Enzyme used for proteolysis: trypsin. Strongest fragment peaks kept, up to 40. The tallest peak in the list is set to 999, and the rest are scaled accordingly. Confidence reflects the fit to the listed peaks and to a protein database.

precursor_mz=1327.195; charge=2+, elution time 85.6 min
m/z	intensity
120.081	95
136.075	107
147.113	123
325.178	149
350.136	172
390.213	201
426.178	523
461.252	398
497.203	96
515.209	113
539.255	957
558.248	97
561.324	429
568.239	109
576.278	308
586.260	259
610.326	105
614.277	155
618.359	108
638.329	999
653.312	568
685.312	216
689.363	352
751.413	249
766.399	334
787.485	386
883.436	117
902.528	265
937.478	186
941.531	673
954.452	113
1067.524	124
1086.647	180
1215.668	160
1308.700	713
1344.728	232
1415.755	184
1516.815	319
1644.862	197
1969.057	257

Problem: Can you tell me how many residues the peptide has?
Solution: Peptide length = 26 residues.

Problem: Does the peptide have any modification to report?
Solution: None.

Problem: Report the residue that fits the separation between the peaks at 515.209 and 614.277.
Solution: A residue mass of 99.068, that of valine (V), matches the observed gap of 99.068.

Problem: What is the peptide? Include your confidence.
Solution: VGDEGGVAPNIQTAEEALDLIVDSIK - 0.90

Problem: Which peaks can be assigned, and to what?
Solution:
y1+: 147.113
b6-H2O+: 497.203
b6+: 515.209
y5+: 561.324
b7+: 614.277
b8+: 685.312
y7+: 787.485
y8+: 902.528
y10+: 1086.647
y11+: 1215.668
y12+: 1344.728
y13+: 1415.755
y14+: 1516.815
y15+: 1644.862
y18+: 1969.057

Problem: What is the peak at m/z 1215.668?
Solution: m/z 1215.668 is y11+: the last 11 residues (EALDLIVDSIK), charge 1+.

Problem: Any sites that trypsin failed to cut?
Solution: There are none.

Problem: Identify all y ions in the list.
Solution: y1, y5, y7, y8, y10, y11, y12, y13, y14, y15 and y18.

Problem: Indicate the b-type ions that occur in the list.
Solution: b6, b7 and b8.